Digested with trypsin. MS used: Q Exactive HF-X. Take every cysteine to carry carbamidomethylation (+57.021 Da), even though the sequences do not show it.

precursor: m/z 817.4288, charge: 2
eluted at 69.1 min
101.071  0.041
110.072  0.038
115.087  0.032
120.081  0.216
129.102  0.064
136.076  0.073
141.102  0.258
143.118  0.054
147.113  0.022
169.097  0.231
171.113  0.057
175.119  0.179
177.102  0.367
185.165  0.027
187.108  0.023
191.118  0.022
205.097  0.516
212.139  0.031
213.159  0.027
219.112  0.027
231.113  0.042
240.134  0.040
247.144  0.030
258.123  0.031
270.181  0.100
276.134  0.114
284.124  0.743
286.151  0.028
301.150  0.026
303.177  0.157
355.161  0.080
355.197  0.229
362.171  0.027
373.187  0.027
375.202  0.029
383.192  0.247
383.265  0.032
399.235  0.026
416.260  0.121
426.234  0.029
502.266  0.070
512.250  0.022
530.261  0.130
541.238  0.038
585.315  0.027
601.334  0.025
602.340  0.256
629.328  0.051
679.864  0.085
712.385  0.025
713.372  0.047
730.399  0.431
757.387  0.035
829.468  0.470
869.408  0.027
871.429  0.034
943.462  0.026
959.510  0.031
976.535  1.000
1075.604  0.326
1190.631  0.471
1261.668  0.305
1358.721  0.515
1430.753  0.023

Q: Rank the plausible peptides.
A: GFAPADVFVQWLQR (prob. 0.99)

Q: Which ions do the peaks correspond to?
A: imm(Q) (101.07), imm(F) (120.08), int. AP-CO (141.10), int. AP (169.10), y1 (175.12), a2 (177.10), int. FA-CO (191.12), b2 (205.10), int. FA (219.11), int. APA (240.13), int. VF (247.14), b3-H2O (258.12), b3 (276.13), int. PAD (284.12), y2-NH3 (286.15), y2 (303.18), int. APAD (355.16), int. DVF (362.17), b4 (373.19), int. FVQ (375.20), int. PADV (383.19), y3-NH3 (399.24), y3 (416.26), int. PADVF (530.26), b6-H2O (541.24), y4-NH3 (585.32), y4 (602.34), int. PADVFV (629.33), y11(2+) (679.86), y5-NH3 (713.37), y5 (730.40), y6 (829.47), y7-NH3 (959.51), y7 (976.54), y8 (1075.60), y9 (1190.63), y10 (1261.67), y11 (1358.72)

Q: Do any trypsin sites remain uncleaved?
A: No, none.